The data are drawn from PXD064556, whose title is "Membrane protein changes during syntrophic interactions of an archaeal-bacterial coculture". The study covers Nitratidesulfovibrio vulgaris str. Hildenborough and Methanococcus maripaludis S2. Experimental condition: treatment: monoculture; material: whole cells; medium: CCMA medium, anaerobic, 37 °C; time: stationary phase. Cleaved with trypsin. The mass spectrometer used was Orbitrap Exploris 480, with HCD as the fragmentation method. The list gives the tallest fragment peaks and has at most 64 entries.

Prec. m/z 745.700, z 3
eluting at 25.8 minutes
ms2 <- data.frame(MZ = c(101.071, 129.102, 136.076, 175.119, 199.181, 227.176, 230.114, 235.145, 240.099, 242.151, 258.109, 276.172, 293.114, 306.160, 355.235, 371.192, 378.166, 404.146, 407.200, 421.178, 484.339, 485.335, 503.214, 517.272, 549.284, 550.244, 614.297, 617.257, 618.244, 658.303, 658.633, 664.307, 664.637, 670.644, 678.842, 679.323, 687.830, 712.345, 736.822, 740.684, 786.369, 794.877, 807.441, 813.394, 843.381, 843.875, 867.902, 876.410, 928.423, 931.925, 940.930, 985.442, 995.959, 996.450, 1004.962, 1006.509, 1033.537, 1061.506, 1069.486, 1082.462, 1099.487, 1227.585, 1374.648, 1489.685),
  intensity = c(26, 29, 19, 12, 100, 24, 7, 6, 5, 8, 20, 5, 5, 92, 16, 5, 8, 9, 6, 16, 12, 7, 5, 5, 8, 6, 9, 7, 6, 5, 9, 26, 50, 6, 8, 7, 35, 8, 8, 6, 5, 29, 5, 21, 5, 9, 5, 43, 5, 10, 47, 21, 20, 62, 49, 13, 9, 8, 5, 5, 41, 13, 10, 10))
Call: LIQEYVDFKNGDTYKDMR, 0.99
Molecular formula: C99H151N25O32S | Calculated mass: 2234.0678 Da | Bond coverage: 16 of 17 | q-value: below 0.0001 | From protein: Coenzyme gamma-F420-2:alpha-L-glutamate ligase (cofF, Q6M0U8) | Precursor neutral mass: 2234.078 Da
Fragment assignments: Imm-Q 101.071; Imm-Y 136.076; y1 175.119; a2 199.181; b2 227.176; internal QE-CO 230.114; internal QE-H2O 240.099; internal IQ 242.151; internal QE 258.109; internal FK 276.172; internal EY 293.114; y2 306.160; b3 355.235; internal IQE 371.192; internal YVD 378.166; y6++ 407.200; y4 549.284; y9++ 550.244; y10++ 614.297; y11-NH3++ 679.323; y11++ 687.830; y5 712.345; y13-NH3++ 786.369; y13++ 794.877; y6 813.394; y14-NH3++ 867.902; y14++ 876.410; y7 928.423; y15-H2O++ 931.925; y15++ 940.930; y8 985.442; y16-H2O++ 995.959; y16-NH3++ 996.450; y16++ 1004.962; y17++ 1061.506; y9-NH3 1082.462; y9 1099.487; y10 1227.585; y11 1374.648; y12 1489.685